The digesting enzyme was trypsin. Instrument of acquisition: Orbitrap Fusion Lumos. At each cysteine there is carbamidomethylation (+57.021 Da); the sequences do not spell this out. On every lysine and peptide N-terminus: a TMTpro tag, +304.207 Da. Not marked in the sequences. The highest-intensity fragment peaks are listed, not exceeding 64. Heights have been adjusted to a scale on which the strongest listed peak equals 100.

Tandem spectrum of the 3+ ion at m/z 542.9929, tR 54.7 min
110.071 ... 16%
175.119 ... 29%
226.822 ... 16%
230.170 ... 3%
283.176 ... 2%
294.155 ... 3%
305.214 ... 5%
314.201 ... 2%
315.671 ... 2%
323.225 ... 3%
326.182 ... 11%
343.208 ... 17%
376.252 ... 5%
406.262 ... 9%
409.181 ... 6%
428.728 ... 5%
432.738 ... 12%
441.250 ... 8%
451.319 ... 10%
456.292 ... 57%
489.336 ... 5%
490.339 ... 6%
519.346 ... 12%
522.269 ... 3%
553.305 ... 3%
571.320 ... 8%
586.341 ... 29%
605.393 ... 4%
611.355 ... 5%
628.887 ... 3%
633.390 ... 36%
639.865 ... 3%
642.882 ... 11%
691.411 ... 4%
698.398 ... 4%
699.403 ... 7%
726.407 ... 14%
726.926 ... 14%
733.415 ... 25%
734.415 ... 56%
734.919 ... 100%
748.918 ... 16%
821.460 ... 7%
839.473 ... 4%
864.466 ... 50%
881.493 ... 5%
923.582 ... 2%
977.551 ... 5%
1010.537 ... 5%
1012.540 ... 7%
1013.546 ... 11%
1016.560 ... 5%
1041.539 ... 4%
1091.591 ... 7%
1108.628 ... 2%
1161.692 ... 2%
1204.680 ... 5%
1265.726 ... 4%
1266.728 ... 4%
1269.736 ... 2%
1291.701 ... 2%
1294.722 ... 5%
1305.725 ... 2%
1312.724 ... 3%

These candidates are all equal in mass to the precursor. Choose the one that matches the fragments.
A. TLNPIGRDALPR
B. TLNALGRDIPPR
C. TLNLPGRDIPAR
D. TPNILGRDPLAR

C, peptide TLNLPGRDIPAR.

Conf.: 99%
Peak labels:
  175.12 y1
  305.21 cleaved tag
  326.18 y3-NH3
  343.21 y3
  406.26 b1
  432.74 y8-NH3²⁺
  441.25 y8²⁺
  456.29 y4
  519.35 b2
  553.31 y5-H2O
  571.32 y5
  586.34 b8²⁺
  605.39 a3
  611.36 y11²⁺
  633.39 b3
  642.88 b9²⁺
  691.41 b10²⁺
  726.93 b11²⁺
  864.47 y8-NH3
  881.49 y8
  977.55 y9-NH3
  1091.59 y10-NH3
  1108.63 y10
  1204.68 y11-NH3